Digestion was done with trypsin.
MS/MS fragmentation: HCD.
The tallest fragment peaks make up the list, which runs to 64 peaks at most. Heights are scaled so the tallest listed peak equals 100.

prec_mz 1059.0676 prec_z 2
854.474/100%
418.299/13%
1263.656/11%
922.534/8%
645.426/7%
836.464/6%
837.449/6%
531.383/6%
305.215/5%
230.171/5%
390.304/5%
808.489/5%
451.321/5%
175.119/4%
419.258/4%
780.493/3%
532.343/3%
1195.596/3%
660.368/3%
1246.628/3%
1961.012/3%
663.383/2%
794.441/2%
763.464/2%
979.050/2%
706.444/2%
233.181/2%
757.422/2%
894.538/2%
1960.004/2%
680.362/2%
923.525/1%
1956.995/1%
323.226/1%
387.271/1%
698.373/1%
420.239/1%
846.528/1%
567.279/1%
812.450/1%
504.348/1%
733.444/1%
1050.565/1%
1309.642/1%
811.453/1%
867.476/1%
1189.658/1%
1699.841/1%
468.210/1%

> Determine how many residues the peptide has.
Residues: 16.

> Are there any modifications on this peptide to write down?
Yes, namely a TMTpro tag on the N-terminus.

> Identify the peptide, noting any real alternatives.
[TMTpro]-LLNYNPEDPPGSEVLR (confidence 99%)

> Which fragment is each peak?
mz,ion
854.474,y8
418.299,b1
1263.656,b8
922.534,b5
645.426,b3
836.464,y8-18
837.449,y8-17
531.383,b2
305.215,tag ion
390.304,a1
808.489,b4
175.119,y1
780.493,a4
1195.596,y11
660.368,y6
1246.628,b8-17
757.422,y7
894.538,a5
387.271,y3
567.279,int PPGSEV
1309.642,y12
1699.841,y15
468.210,int PPGSE

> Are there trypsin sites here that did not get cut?
None.